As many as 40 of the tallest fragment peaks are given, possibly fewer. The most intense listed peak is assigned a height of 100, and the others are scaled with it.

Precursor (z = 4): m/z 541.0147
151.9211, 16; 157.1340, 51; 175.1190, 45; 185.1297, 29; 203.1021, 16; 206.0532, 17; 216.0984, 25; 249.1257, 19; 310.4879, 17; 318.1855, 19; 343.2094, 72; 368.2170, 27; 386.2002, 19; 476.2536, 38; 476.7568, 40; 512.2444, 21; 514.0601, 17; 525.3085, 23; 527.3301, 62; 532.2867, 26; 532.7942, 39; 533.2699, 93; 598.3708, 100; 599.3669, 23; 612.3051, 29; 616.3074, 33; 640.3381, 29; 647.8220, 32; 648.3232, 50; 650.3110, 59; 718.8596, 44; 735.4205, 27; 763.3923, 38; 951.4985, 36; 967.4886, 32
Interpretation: KQEFM[Oxidation]SDTNLSEHAAIPAR
How sure: 0.99
Calculated mass: 2160.0270 Da | Precursor error: +1.3 ppm | Backbone bonds with an ion: 10 of 18 | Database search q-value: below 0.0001 | Source protein: Dedicator of cytokinesis protein 2 (Dock2, Q8C3J5) | Position in protein: 1724-1742
Identified fragments: 598.3708 = y6 | 533.2699 = b4 | 343.2094 = y3 | 527.3301 = y5 | 157.1340 = internal-AI-CO | 175.1190 = y1 | 476.7568 = y9(2+)+i | 532.7942 = y10(2+) | 476.2536 = y9(2+) | 951.4985 = y9 | 616.3074 = b5-CH4SO | 185.1297 = internal-AI | 640.3381 = y12(2+) | 368.2170 = y7(2+) | 735.4205 = y7 | 216.0984 = internal-TN | 386.2002 = b3

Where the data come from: The sample analysed here came from Mus musculus. Cleavage enzyme: trypsin. Spectra were acquired by HCD fragmentation; the instrument was Orbitrap Exploris 480.